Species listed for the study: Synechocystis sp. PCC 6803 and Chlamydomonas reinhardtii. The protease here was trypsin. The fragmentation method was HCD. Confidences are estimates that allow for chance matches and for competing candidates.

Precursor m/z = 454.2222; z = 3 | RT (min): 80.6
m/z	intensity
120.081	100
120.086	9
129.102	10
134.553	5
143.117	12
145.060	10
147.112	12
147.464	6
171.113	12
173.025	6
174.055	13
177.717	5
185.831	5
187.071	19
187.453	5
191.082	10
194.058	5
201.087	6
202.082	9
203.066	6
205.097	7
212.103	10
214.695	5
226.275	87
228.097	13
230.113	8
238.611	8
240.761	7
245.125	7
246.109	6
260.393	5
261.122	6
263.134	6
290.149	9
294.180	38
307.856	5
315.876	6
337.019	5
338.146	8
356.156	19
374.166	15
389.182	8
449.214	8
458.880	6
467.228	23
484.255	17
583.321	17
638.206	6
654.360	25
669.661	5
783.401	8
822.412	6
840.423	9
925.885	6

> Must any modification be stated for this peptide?
Yes; oxidation to kynurenine on W10.

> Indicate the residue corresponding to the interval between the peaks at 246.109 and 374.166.
Gap of 128.057 observed, consistent with residue mass 128.059 for glutamine (Q).

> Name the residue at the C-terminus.
Lysine, symbol K.

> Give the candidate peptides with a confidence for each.
SGTQFGEAVW[Trp->Kynurenin]FK, highly likely

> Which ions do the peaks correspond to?
120.081 is imm F; 129.102 is y1-H2O; 143.117 is int. AV-CO; 145.060 is b2; 147.112 is y1; 171.113 is int. AV; 187.071 is int. GE; 201.087 is int. EA; 205.097 is int. FG; 212.103 is int. TQ-H2O; 228.097 is b3-H2O; 230.113 is int. TQ; 246.109 is b3; 290.149 is int. VW[Trp->Kynurenin]; 294.180 is y2; 356.156 is b4-H2O; 374.166 is b4; 467.228 is y3-NH3; 484.255 is y3; 583.321 is y4; 654.360 is y5; 783.401 is y6; 822.412 is y7-H2O; 840.423 is y7